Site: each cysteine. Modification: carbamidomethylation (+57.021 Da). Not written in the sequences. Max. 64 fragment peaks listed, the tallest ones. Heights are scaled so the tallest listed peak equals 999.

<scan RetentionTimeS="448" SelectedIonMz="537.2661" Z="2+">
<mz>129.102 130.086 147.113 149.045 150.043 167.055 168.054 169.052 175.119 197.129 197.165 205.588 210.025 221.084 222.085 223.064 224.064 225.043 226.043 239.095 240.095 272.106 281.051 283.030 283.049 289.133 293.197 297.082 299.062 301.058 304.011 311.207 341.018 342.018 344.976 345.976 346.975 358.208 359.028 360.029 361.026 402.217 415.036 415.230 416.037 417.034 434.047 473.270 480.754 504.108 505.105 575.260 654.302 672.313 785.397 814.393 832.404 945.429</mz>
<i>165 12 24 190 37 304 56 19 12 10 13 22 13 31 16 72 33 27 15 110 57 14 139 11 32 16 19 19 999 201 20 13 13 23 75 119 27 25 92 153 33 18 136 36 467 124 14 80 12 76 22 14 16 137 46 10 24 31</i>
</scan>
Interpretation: KCLPCGPGGK (fairly confident, 90%)
Chemical formula: C44H76N14O13S2 | Mass error: +1.7 ppm | Share of listed intensity explained: 12% | Species: Homo sapiens | Observed mass: 1072.518 Da | Order not shown by the fragments: P7-G9
Fragment matches:
mz,ion
129.102,y(1)-18
130.086,y(1)-17
147.113,y(1)
272.106,b(2)-17
289.133,b(2)
358.208,y(4)
402.217,b(3)
415.230,y(5)
575.260,y(6)
672.313,y(7)
785.397,y(8)
945.429,y(9)

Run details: The material is from Homo sapiens. Sample details: material: oocyte (single cell); time: metaphase II; treatment: in vitro maturation. Protease for the digest: trypsin. How were the spectra acquired? On Q Exactive HF, using HCD.